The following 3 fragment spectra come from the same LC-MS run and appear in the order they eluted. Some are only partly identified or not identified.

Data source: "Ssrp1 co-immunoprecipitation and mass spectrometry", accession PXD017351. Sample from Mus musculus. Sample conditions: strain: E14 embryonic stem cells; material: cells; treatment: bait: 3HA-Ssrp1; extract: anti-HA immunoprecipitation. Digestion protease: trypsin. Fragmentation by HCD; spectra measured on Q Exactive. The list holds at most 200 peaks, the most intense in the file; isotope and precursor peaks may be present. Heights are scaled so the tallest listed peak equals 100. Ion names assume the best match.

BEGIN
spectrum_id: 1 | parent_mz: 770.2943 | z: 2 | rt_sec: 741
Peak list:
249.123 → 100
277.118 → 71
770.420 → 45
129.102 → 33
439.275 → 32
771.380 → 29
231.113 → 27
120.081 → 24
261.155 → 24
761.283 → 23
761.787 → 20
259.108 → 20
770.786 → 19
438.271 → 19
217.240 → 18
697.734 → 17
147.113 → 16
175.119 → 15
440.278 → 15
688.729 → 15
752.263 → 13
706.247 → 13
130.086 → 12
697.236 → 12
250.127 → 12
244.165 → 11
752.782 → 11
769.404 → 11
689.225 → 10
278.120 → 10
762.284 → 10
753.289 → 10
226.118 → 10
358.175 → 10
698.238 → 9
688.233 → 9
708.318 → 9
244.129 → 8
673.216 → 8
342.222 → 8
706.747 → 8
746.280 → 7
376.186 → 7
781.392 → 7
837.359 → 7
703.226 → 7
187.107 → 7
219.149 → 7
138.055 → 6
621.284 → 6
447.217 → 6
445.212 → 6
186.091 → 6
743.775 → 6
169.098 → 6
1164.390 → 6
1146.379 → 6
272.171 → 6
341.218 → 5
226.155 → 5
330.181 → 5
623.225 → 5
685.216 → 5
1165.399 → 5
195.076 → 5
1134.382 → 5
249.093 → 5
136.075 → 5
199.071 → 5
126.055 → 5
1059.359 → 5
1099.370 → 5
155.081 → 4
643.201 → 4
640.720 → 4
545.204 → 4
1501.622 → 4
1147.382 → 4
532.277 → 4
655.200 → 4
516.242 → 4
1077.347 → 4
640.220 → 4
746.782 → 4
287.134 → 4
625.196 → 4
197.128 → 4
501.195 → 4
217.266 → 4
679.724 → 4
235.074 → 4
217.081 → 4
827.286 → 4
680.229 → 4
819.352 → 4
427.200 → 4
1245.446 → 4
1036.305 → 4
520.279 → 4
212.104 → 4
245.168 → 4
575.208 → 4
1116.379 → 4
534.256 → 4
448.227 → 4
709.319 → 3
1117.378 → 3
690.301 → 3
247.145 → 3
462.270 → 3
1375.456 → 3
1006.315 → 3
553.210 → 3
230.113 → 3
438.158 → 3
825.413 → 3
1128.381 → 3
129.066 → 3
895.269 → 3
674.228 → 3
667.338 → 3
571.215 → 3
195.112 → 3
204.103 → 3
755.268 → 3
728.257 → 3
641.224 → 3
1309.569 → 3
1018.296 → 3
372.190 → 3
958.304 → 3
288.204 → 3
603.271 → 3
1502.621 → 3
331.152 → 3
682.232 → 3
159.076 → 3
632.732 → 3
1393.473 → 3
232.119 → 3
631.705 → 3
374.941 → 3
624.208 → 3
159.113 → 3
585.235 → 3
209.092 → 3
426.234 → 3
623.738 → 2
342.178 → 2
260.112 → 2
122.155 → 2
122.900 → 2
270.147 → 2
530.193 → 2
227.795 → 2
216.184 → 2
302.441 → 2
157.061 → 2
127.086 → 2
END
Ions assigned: a2 = 249.123; b2 = 277.118; y1-H2O = 129.102; Imm-F = 120.081; y2 = 261.155; p-H2O^2 = 761.283; p-H2O^2+i = 761.787; b2-H2O = 259.108; y1 = 147.113; y1-NH3 = 130.086; a2+i = 250.127; b2+i = 278.120; p-H2O^2+2i = 762.284; b3-H2O = 358.175; y7 = 708.318; y2-NH3 = 244.129; b3 = 376.186; y8 = 837.359; b6 = 703.226; int VS = 187.107; int FV-CO = 219.149; y6 = 621.284; y4 = 447.217; b4-H2O = 445.212; int VS-H2O = 169.098; y11 = 1164.390; y11-H2O = 1146.379; y12-H2O^2 = 623.225; b6-H2O = 685.216; y11+i = 1165.399; int ES-H2O = 199.071; y10-H2O = 1059.359; y11-H2O+i = 1147.382; y5-H2O = 516.242; y10 = 1077.347; int ES = 217.081; y8-H2O = 819.352; y12-H2O = 1245.446; y5 = 534.256; y7+i = 709.319; y7-H2O = 690.301; int FV = 247.145; b13-H2O = 1375.456; b9 = 1006.315; y3-H2O = 372.190; y6-H2O = 603.271; b13 = 1393.473; int VS-CO = 159.113; b2-H2O+i = 260.112
Proposed peptide: EFVSSDESSSGENK plus a calcium ion in place of two protons (+37.947 Da), site not determined, highly likely

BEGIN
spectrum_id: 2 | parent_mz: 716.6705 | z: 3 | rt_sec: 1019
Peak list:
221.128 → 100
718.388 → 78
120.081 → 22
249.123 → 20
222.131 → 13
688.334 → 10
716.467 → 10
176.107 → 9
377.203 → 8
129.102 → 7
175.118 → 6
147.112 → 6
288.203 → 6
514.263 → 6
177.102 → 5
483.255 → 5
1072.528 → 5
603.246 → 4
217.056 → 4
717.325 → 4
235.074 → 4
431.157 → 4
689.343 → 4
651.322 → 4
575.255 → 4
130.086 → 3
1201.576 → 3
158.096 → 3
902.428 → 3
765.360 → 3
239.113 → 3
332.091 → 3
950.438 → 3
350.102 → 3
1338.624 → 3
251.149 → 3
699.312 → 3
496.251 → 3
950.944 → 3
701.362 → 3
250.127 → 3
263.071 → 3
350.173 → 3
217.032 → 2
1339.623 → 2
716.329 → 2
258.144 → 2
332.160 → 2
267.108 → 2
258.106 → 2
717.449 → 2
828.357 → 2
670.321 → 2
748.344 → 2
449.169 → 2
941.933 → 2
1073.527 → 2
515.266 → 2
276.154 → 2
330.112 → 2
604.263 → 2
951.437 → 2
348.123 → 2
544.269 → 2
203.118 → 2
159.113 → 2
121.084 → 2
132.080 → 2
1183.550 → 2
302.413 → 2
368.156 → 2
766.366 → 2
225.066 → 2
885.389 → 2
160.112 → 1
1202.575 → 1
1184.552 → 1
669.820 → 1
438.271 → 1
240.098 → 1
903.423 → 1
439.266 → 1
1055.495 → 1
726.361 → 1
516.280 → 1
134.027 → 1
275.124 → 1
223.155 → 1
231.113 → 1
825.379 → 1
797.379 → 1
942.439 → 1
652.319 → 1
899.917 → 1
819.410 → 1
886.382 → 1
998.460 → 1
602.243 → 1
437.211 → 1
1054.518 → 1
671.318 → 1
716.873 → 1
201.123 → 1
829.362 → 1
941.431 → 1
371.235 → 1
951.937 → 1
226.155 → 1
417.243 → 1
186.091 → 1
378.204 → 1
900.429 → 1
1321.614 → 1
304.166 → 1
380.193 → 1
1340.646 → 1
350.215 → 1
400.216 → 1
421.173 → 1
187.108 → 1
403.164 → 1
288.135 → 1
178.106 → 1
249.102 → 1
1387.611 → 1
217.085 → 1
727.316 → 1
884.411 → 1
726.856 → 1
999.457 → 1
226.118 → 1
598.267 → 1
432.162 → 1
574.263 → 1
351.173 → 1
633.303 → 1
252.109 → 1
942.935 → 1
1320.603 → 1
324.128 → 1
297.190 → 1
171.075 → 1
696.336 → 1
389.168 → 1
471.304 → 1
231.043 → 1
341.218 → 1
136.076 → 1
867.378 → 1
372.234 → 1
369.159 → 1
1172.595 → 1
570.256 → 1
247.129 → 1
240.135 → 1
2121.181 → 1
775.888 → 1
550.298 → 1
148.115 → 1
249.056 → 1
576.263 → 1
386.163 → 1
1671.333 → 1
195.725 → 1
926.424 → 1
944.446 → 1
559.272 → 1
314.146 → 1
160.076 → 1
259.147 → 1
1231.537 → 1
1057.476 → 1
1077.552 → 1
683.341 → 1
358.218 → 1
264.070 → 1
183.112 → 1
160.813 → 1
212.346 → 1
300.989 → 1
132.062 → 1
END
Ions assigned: a2 = 221.128; Imm-F = 120.081; b2 = 249.123; a2+i = 222.131; y3 = 377.203; y1-H2O = 129.102; y1 = 147.112; y4 = 514.263; y9 = 1072.528; int TC[+58.0055]-CO = 235.074; y5 = 651.322; y1-NH3 = 130.086; y10 = 1201.576; y7 = 902.428; y6 = 765.360; int HT = 239.113; int TC[+58.0055]S-H2O = 332.091; y16^2 = 950.438; int TC[+58.0055]S = 350.102; y11 = 1338.624; int LH = 251.149; y4-H2O = 496.251; y16^2+i = 950.944; b2+i = 250.127; int TC[+58.0055] = 263.071; b3 = 350.173; y11+i = 1339.623; y2-H2O = 258.144; b3-H2O = 332.160; int HE = 267.108; y11^2+i = 670.321; y6-NH3 = 748.344; int TC[+58.0055]SV = 449.169; y16-NH3^2 = 941.933; y9+i = 1073.527; y4+i = 515.266; y2 = 276.154; int C[+58.0055]SV-H2O = 330.112; int C[+58.0055]SV = 348.123; int SV-CO = 159.113; Imm-F+i = 121.084; y10-H2O = 1183.550; int HTE = 368.156; y6+i = 766.366; y7-NH3 = 885.389; y10+i = 1202.575; y10-H2O+i = 1184.552; y11^2 = 669.820; y9-NH3 = 1055.495; y12^2 = 726.361; int HH = 275.124; int LH-CO = 223.155; b2-H2O = 231.113; y16-NH3^2+i = 942.439; y15^2 = 899.917; y14^2 = 819.410; int LHEG = 437.211; y9-H2O = 1054.518; y16-H2O^2 = 941.431; y3+i = 378.204; y11-NH3 = 1321.614; int LHE = 380.193; int SV = 187.108; y7-H2O = 884.411; y12^2+i = 726.856; y5-H2O = 633.303; int HN = 252.109; y16-NH3^2+2i = 942.935; y11-H2O = 1320.603; int HEG = 324.128; int HNH = 389.168; int C[+58.0055]S-H2O = 231.043; int HTE+i = 369.159; int HH-CO = 247.129; y13^2 = 775.888; y1+i = 148.115; int C[+58.0055]S = 249.056; y2-H2O+i = 259.147
Proposed peptide: TFTC[+58.0055]SVLHEGLHNHHTEK, highly likely

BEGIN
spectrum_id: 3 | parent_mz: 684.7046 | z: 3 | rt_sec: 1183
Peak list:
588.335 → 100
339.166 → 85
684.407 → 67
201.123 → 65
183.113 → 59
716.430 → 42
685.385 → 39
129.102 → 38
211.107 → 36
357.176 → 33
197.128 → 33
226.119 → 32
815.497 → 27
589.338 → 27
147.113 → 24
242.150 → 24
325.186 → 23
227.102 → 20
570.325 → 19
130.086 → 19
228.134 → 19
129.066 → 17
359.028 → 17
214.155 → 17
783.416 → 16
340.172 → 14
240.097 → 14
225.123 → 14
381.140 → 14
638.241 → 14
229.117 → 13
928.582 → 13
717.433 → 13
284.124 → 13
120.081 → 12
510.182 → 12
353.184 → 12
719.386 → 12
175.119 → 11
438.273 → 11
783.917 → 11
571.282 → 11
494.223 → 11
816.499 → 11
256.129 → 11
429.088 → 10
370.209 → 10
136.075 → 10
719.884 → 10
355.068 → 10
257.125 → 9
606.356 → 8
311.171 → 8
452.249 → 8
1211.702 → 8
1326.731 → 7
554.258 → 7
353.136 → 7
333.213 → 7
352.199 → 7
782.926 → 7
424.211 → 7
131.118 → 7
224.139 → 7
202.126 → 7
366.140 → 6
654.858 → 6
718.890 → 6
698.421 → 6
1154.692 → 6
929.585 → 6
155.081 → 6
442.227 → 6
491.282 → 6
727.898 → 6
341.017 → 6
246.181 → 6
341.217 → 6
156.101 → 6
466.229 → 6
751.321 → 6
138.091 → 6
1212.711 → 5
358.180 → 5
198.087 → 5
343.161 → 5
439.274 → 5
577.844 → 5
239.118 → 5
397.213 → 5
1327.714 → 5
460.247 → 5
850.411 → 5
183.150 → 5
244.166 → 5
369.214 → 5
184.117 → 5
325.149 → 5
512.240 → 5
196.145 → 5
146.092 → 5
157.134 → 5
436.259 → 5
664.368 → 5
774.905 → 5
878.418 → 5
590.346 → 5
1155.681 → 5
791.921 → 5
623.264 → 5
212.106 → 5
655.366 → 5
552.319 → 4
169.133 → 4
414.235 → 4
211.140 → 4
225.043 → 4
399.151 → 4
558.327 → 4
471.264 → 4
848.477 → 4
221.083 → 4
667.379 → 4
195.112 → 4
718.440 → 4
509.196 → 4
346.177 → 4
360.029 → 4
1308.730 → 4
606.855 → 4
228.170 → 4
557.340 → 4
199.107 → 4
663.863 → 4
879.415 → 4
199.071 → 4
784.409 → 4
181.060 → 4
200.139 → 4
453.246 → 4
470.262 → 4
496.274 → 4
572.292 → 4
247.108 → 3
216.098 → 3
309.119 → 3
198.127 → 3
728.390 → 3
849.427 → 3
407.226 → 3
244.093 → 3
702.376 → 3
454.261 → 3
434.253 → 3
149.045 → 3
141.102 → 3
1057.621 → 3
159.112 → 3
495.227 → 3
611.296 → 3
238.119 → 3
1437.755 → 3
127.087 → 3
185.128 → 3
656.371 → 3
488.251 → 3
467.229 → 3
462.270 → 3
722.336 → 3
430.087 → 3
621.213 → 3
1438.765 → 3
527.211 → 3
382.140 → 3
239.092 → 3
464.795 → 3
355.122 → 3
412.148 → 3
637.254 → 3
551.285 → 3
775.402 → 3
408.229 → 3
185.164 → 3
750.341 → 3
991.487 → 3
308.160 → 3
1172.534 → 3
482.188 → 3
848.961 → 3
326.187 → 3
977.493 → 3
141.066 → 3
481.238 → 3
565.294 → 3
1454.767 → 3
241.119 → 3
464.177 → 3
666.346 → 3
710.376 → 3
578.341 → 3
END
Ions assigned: b3-H2O = 339.166; a2 = 201.123; y1-H2O = 129.102; b2-H2O = 211.107; b3 = 357.176; int PGA = 226.119; y1 = 147.113; y1-NH3 = 130.086; y15-NH3^2 = 783.416; b3-H2O+i = 340.172; b2 = 229.117; int GPE = 284.124; y14-NH3^2 = 719.386; y15-NH3^2+i = 783.917; int QLQ = 370.209; y14-NH3^2+i = 719.884; b4-H2O = 452.249; y13 = 1326.731; y3 = 333.213; y15-H2O^2 = 782.926; a2+i = 202.126; y13-H2O^2 = 654.858; y14-H2O^2 = 718.890; y14^2 = 727.898; y2 = 246.181; int VQL = 341.217; b3+i = 358.180; int GAS-H2O = 198.087; y13^2+i = 664.368; y15^2 = 791.921; y6 = 558.327; y16^2 = 848.477; y13-H2O = 1308.730; y2-H2O = 228.170; y13^2 = 663.863; b4 = 470.262; int GAS = 216.098; y14-NH3 = 1437.755; y14-NH3+i = 1438.765; y14 = 1454.767
Proposed peptide: EVQLQQSGPELVK(cm)PGASVK, less likely